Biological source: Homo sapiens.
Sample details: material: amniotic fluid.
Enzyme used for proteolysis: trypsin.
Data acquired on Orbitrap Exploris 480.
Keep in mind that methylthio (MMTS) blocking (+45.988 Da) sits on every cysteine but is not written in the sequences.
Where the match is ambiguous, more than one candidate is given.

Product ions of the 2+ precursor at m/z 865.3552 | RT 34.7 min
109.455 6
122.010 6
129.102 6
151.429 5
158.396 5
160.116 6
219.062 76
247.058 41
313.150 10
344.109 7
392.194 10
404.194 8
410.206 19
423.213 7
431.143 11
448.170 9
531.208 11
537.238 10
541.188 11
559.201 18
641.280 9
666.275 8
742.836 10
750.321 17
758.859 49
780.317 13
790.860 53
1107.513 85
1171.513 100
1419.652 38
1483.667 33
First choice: CPPSQPFFNEDQM(ox)K
Assignment confidence: firm
Could also be: none in contention
Backbone bonds with an ion: 8 of 13; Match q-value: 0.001; Protein's organism: Homo sapiens; Order not shown by the fragments: P6-F8, D11-K14
What each peak is:
122.01: a1
129.10: y1-H2O
219.06: a2
247.06: b2
313.15: internal PSQ
344.11: b3
404.19: y3-H2O
410.21: internal PPSQ
431.14: b4
531.21: a5
537.24: y4
541.19: b5-H2O
559.20: b5
641.28: y10-H2O²⁺
666.28: y5
758.86: y13-CH4SO²⁺
780.32: y6
790.86: y13²⁺
1107.51: y9-CH4SO
1171.51: y9
1419.65: y12-CH4SO
1483.67: y12